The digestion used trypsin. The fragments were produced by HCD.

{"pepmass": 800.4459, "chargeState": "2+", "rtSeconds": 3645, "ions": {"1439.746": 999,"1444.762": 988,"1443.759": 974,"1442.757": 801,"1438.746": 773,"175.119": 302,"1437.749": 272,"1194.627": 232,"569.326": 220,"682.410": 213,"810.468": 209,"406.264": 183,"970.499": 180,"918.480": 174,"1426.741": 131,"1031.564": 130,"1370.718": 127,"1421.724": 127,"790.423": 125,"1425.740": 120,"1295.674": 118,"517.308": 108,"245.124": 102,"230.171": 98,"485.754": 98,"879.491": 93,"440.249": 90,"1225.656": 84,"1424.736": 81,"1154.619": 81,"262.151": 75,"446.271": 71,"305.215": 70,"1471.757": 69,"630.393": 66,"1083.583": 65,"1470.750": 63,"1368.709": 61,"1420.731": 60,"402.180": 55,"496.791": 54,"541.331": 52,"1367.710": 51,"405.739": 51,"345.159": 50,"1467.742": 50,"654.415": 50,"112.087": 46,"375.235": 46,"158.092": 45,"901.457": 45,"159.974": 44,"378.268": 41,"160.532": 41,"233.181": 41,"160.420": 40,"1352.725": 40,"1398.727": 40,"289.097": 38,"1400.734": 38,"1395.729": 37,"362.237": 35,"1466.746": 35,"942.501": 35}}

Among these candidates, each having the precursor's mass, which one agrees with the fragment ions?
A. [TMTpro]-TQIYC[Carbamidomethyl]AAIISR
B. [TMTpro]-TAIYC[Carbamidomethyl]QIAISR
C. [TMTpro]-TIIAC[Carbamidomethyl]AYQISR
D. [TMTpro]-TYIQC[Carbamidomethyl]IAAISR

Choose D, [TMTpro]-TYIQC[Carbamidomethyl]IAAISR.

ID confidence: 0.99
Annotation: 112.087 -> immonium R-17; 158.092 -> y1-17; 175.119 -> y1; 245.124 -> y2-17; 262.151 -> y2; 305.215 -> tag ion; 345.159 -> int C[Carbamidomethyl]IA; 375.235 -> y3; 378.268 -> a1; 402.180 -> int IQC[Carbamidomethyl]; 406.264 -> b1; 446.271 -> y4; 517.308 -> y5; 541.331 -> a2; 569.326 -> b2; 630.393 -> y6; 654.415 -> a3; 682.410 -> b3; 790.423 -> y7; 810.468 -> b4; 901.457 -> y8-17; 918.480 -> y8; 942.501 -> a5; 970.499 -> b5; 1031.564 -> y9; 1083.583 -> b6; 1154.619 -> b7; 1194.627 -> y10; 1225.656 -> b8